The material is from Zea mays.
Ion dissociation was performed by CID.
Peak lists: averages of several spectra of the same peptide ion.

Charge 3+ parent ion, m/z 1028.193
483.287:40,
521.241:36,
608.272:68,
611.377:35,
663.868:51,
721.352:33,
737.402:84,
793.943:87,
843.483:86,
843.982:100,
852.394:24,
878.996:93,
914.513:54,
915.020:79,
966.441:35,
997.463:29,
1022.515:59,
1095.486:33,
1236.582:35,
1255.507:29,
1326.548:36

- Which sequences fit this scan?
  ALGQIKPPGVEVHFIVAAC[+57.0215]ENMISGTGMR
Confidence: 0.99
Competing matches: none close

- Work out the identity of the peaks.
  - b5, 483.287
- y5, 521.241
- y6, 608.272
- b6, 611.377
- b13++, 663.868
- y7, 721.352
- b14++, 737.402
- b15++, 793.943
- b16++, 843.483
- b16++ M+1, 843.982
- y8, 852.394
- b17++, 878.996
- b18++, 914.513
- b18++ M+1, 915.020
- y9, 966.441
- precursor-NH3+++, 1022.515
- y10, 1095.486
- y23++, 1236.582
- y11, 1255.507
- y12, 1326.548

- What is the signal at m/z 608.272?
  m/z 608.272 = y6; the last 6 residues (SGTGMR), charge 1+.

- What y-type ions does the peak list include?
  y5, y6, y7, y8, y9, y10, y11, y12 and y23.

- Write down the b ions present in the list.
  b5, b6, b13, b14, b15, b16, b17 and b18.